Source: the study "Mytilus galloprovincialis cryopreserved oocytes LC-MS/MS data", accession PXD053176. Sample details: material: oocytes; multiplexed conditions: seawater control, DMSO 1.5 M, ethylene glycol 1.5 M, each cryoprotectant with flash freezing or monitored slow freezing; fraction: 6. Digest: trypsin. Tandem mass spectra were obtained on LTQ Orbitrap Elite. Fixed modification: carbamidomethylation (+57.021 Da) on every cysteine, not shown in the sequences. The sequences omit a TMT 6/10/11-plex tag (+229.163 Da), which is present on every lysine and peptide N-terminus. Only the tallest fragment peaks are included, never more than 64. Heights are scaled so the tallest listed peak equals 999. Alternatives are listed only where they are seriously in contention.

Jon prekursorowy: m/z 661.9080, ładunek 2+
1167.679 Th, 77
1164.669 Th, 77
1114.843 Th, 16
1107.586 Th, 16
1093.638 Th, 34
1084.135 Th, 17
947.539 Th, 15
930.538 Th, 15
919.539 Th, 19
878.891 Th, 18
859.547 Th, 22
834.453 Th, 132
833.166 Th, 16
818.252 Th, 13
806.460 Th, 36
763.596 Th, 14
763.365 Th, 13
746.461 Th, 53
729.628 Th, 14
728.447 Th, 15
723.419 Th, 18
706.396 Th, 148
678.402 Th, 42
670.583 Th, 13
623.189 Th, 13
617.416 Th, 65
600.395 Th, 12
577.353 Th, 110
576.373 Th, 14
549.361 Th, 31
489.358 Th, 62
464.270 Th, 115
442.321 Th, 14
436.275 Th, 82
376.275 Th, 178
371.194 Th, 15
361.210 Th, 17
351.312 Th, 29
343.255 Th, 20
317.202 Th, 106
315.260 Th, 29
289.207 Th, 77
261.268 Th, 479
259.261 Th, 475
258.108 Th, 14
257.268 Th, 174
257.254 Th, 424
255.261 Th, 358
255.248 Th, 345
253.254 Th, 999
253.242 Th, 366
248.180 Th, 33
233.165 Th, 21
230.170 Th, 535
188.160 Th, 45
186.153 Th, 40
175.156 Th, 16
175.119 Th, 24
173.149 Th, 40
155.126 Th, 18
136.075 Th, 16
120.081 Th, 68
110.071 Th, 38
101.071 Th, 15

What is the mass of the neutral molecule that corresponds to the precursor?
1321.801 Da; that is (m/z − 1.00728) times 2.

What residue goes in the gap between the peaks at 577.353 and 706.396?
The difference is 129.043, which corresponds to glutamate (E), residue mass 129.043.

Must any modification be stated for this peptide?
No, none to report.

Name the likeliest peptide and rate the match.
{"SFLEQIK": "very strong, 99%"}

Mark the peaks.
y1 +K 376.28, y2 +I 489.36, y3 +Q 617.42, y4 +E 746.46, y5 +L 859.55, b1 +S 317.20, b2 +F 464.27, b3 +L 577.35, b4 +E 706.40, b5 +Q 834.45, b6 +I 947.54, y3-NH3 600.40, y4-H2O 728.45, a1 289.21, a2 436.28, a3 549.36, a4 678.40, a5 806.46, a6 919.54, int(LEQ) 371.19, imm Q 101.07, imm F 120.08, cleaved tag 230.17

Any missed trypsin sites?
No site was missed.

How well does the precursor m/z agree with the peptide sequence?
Theory gives m/z 661.9078; the error is then +0.2 ppm.